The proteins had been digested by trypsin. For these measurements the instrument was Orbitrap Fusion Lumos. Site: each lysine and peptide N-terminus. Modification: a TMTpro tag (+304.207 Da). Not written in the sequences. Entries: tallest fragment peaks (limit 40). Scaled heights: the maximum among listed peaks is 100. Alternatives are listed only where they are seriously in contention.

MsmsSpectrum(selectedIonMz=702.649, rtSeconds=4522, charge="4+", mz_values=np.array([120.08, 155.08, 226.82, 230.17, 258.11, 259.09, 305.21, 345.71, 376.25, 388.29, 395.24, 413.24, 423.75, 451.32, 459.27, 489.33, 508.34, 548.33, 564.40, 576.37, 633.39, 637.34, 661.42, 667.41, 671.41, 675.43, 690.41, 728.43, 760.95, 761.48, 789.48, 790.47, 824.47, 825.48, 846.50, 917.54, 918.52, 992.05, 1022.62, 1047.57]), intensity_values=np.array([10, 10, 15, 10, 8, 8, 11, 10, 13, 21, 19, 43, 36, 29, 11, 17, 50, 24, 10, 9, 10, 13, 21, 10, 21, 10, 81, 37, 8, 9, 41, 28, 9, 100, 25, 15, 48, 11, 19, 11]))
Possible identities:
1) ALSGGVGAEELKDFPGYGK 0.99
Modifications: only the fixed ones | Elemental formula: C109[13C]21H206N24[15N]6O37 | Cleavages seen: 14 of 18 | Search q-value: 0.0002 | Order not shown by the fragments: E9-D13
Identified fragments: imm F 120.08 | internal PG 155.08 | internal GAE 258.11 | internal EE 259.09 | cleaved tag 305.21 | b1 376.25 | y5++ 413.24 | y1 451.32 | b2 489.33 | y2 508.34 | b3 576.37 | b4 633.39 | internal LKD 661.42 | y3 671.41 | internal ELK 675.43 | b5 690.41 | y4 728.43 | a6 761.48 | b6 789.48 | y5 825.48 | b7 846.50 | b8 917.54 | b13++ 918.52 | b14++ 992.05